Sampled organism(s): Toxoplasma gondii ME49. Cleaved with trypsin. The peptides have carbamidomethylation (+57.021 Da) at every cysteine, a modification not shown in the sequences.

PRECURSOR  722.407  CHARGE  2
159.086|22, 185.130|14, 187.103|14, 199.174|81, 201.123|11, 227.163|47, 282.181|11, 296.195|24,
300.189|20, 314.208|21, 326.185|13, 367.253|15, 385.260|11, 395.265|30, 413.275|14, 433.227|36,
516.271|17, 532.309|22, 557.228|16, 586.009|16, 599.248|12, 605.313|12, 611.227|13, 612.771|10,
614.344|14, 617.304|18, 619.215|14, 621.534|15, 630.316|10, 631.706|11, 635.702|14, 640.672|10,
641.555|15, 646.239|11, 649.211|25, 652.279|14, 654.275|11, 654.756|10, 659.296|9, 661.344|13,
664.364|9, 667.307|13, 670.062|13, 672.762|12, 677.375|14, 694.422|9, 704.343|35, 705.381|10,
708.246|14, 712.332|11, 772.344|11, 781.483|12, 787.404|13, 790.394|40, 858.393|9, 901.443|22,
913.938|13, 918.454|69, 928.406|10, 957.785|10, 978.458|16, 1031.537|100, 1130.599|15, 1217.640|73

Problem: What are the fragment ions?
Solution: 532.309 (y5), 661.344 (y6), 790.394 (y7), 918.454 (y8), 1031.537 (y9), 516.271 (y9^2), 1130.599 (y10), 1217.640 (y11), 314.208 (b3), 413.275 (b4), 296.195 (b3-H2O), 395.265 (b4-H2O), 282.181 (int LSV-H2O), 300.189 (int LSV)

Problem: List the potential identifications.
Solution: LLSVLQEEVTGQK
Confidence: 0.99

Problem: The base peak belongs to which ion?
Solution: Identity of m/z 1031.537: y9 - the last 9 residues (LQEEVTGQK), charge 1+.

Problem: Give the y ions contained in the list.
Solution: y5, y6, y7, y8, y9, y10 and y11.

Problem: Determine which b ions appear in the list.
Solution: b3 and b4.

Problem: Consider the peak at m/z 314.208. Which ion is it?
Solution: That peak, m/z 314.208, is b3: the first 3 residues (LLS), charge 1+.